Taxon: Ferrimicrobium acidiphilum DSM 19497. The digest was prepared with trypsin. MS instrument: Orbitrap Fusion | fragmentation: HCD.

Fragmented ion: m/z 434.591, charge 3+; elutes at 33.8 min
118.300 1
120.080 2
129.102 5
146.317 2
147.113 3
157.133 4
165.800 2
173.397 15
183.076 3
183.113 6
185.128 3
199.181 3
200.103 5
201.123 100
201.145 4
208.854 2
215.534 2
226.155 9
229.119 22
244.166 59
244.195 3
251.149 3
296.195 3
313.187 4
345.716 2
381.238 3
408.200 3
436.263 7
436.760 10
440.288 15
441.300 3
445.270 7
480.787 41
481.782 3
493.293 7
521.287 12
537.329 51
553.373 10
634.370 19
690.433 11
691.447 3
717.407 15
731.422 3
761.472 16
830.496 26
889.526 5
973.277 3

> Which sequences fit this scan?
DLLAQAHLPVPK
Reliability: confident, 99%

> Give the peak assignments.
y1-H2O: 129.102
y1: 147.113
internal LA-CO: 157.133
internal LA: 185.128
internal AQ: 200.103
a2: 201.123
y2-H2O: 226.155
b2: 229.119
y2: 244.166
internal HL: 251.149
internal LAQ: 313.187
y6++: 345.716
y7++: 381.238
internal AQAH: 408.200
y8-NH3++: 436.760
y4: 440.288
y8++: 445.270
y9++: 480.787
b10-NH3++: 521.287
y10++: 537.329
y5: 553.373
y6: 690.433
y7: 761.472
y8: 889.526

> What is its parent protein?
Putative ABC transporter-binding protein (FEAC_27220, A0A0D8FQH5), residues 173 to 184.